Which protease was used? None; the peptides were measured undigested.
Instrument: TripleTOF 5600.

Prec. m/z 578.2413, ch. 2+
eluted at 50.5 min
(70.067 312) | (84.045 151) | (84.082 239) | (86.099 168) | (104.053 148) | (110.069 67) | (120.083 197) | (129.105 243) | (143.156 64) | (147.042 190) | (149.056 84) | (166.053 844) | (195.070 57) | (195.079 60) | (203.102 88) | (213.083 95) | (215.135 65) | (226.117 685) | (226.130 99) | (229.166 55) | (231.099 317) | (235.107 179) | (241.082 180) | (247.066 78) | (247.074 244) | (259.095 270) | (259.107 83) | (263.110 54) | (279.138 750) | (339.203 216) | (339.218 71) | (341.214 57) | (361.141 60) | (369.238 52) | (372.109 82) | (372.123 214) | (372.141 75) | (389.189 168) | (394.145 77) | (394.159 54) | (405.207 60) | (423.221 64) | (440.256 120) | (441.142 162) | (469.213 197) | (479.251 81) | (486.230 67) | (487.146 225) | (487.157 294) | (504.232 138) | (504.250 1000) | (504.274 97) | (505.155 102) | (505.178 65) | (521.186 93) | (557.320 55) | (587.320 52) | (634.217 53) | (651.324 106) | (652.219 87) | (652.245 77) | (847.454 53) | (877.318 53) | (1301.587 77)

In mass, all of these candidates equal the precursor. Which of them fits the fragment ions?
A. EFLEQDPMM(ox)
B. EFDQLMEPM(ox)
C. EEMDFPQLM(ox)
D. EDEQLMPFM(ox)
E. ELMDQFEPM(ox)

Answer: C

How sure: 99%
Assigned peaks:
70.067 → immonium P
84.045 → immonium E-H2O
86.099 → immonium L/I
104.053 → immonium M
120.083 → immonium F
166.053 → y1+
226.117 → int(PQ)
231.099 → a2+
241.082 → b2-H2O+
247.074 → int(MD)
259.095 → b2+
279.138 → y2+
339.203 → int(PQL)
372.123 → b3-H2O+
389.189 → y3-H2O+
394.145 → int(MDF)
487.146 → b4-H2O+
504.250 → y4+
505.155 → b4+
587.320 → y5-CH4SO+
634.217 → b5-H2O+
651.324 → y5+
652.219 → b5+